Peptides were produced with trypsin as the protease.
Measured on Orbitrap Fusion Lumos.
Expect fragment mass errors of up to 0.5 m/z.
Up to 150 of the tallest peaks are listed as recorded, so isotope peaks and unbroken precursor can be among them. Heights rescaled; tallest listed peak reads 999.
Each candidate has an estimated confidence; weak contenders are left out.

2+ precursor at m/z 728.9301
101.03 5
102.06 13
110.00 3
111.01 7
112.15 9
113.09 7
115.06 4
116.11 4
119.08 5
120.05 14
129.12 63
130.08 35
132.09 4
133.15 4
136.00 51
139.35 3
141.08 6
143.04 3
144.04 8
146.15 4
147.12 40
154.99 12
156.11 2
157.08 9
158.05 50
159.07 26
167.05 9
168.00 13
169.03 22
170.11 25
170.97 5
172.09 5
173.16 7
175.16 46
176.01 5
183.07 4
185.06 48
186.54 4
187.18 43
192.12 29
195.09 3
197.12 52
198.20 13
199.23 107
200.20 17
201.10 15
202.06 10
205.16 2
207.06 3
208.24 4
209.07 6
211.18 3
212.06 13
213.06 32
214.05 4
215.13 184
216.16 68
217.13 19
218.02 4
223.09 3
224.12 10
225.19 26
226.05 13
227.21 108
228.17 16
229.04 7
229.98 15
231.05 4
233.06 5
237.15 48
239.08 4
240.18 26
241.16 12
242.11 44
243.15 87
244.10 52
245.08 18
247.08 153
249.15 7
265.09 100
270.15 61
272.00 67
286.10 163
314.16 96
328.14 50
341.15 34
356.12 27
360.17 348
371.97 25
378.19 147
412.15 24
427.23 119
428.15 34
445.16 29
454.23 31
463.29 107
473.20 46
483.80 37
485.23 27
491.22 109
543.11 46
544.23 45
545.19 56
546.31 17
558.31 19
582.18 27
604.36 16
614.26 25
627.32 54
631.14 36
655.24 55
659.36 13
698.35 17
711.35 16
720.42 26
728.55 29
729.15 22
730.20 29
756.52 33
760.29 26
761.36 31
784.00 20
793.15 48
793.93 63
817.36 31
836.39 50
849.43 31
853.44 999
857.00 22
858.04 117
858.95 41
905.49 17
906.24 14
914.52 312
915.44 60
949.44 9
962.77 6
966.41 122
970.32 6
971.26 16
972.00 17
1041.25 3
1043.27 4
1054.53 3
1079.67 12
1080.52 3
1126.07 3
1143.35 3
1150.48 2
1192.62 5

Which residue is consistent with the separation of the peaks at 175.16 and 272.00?
The step is 96.84; proline (P) has residue mass 97.05 and matches it.

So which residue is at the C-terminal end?
Arginine (R)

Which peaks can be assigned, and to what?
* 175.16 = y1 +R
* 272.00 = y2 +P
* 627.32 = y5 +NLK
* 756.52 = y6 +E
* 853.44 = y7 +P
* 427.23 = y7(2+)
* 966.41 = y8 +I
* 483.80 = y8(2+)
* 265.09 = b2 +YT
* 378.19 = b3 +I
* 491.22 = b4 +I
* 158.05 = y1-NH3
* 836.39 = y7-NH3
* 247.08 = b2-H2O
* 360.17 = b3-H2O
* 473.20 = b4-H2O
* 237.15 = a2
* 463.29 = a4

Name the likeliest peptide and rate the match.
YTIIIPENLKPR
Confidence: 99%

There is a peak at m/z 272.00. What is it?
mz=272.00; ion=y2; description=the last 2 residues (PR), charge 1+

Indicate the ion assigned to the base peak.
The peak at m/z 853.44 is assigned to y7, which represents the last 7 residues (PENLKPR), charge 1+.